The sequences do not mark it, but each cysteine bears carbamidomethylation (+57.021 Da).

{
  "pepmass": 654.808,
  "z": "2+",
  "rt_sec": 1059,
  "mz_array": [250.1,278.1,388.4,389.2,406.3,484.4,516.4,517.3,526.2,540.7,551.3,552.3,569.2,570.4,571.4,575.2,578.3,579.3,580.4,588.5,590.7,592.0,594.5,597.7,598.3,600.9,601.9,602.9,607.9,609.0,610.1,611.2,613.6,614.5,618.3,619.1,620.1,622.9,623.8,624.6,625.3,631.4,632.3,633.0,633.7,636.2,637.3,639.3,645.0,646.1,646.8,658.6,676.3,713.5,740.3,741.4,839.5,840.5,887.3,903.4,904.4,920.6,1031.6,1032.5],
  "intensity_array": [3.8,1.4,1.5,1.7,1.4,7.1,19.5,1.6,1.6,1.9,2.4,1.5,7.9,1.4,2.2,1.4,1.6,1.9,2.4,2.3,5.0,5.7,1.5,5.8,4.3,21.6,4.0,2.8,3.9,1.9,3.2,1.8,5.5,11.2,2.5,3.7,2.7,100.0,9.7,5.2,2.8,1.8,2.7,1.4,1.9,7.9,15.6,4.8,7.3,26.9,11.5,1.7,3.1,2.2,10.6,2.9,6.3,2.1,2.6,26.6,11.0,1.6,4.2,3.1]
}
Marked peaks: y4 = 526.2, y5 = 639.3, y6 = 740.3, y7 = 903.4, y8 = 1031.6, y8++ = 516.4, b4 = 569.2, b4-H2O = 551.3, a2 = 250.1, precursor-H2O++ = 646.1, b4 M+1 = 570.4, y6 M+1 = 741.4, y7 M+1 = 904.4, y8 M+1 = 1032.5
Interpretation: NYKYTLM(ox)M(ox)GR
Match confidence: confident
PTMs: oxidation on M7 and oxidation on M8
Formula: C56H89N15O17S2
Matched intensity: 29%
Cleavages seen: 5 of 9
Neutral mass: 1307.601 Da

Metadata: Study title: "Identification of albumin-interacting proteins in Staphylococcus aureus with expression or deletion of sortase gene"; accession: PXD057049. Sample origin: Staphylococcus aureus. Conditions of this sample: genotype: srtA deletion; treatment: albumin bait; extract: albumin pull-down. The peptides result from digestion with trypsin. MS instrument: LTQ Orbitrap Elite | fragmentation: CID. The fragment scans are low resolution (about ±0.5 m/z).